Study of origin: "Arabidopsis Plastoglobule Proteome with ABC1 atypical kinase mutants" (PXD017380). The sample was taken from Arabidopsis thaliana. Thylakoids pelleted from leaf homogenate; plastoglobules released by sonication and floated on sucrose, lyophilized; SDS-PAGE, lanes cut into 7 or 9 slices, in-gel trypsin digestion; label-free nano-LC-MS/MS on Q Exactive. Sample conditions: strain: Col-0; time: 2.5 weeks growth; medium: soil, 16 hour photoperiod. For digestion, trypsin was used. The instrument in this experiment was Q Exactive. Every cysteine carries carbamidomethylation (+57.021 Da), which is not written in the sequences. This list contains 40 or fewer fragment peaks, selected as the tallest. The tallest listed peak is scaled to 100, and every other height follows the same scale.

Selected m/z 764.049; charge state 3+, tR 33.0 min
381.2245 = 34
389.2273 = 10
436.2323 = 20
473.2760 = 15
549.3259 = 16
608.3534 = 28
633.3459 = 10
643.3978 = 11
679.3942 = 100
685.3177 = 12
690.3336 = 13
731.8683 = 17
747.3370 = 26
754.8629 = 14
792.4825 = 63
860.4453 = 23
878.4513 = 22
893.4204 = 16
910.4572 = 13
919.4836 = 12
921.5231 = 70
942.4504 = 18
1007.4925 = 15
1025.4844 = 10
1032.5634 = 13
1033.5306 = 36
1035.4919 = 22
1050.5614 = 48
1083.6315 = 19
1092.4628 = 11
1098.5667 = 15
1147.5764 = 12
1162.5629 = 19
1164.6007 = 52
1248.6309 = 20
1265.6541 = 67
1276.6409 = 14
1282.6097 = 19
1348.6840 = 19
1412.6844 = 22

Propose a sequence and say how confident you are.
1) LFQQM(ox)TLM(ox)TNEEIANIHPK (99%)

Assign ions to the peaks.
mz,ion
381.2245,y3
436.2323,internal-ANIH
608.3534,y5
679.3942,y6
747.3370,b6-H2O
754.8629,y13-NH3++
792.4825,y7
860.4453,b7-H2O
878.4513,b7
921.5231,y8
942.4504,y16-H2O++
1025.4844,b8
1032.5634,y9-H2O
1033.5306,y9-NH3
1050.5614,y9
1147.5764,y10-NH3
1164.6007,y10
1248.6309,y11-NH3
1265.6541,y11
1348.6840,y12-CH4SO
1412.6844,y12

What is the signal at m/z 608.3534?
m/z 608.3534 is assigned as y5, that is, the last 5 residues (NIHPK), charge 1+.